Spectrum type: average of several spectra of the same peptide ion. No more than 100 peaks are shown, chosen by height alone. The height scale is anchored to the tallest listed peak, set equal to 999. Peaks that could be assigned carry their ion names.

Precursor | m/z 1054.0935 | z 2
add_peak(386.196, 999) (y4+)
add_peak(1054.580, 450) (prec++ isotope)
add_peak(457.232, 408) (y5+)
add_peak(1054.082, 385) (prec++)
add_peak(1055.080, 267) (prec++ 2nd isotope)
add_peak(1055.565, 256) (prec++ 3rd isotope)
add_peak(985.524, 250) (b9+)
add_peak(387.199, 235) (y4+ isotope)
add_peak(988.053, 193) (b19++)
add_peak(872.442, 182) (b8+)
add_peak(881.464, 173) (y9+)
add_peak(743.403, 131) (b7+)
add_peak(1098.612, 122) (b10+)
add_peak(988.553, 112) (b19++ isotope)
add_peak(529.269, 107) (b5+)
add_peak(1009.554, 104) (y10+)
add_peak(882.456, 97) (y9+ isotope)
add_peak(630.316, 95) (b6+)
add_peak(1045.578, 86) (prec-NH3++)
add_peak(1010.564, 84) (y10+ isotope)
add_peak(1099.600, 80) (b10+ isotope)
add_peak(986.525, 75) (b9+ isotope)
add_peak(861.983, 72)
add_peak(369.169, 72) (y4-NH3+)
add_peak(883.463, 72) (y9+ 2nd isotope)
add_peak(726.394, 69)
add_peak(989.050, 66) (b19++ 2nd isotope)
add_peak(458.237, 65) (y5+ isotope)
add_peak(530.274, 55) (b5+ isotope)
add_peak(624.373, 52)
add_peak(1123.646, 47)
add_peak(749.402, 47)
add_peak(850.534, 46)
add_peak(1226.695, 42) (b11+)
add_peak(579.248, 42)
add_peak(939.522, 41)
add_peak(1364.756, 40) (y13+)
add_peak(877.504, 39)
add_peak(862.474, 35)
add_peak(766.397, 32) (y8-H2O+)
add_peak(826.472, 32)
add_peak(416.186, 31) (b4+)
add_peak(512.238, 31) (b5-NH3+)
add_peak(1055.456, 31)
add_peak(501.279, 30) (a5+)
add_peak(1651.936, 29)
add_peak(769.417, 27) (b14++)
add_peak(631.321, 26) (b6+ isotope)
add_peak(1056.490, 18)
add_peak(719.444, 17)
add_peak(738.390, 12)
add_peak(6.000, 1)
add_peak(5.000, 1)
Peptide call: GPNFLTLEILKPDVIAPGVN, probability 99%
Calculated mass: 2106.1725 Da | Explained intensity: 90% | Bond coverage: 12 of 19 | Order taken from the database: G1-F4, P12-V14, P17-V19

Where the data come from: The origin of the sample is Zea mays. Fragmentation technique: CID.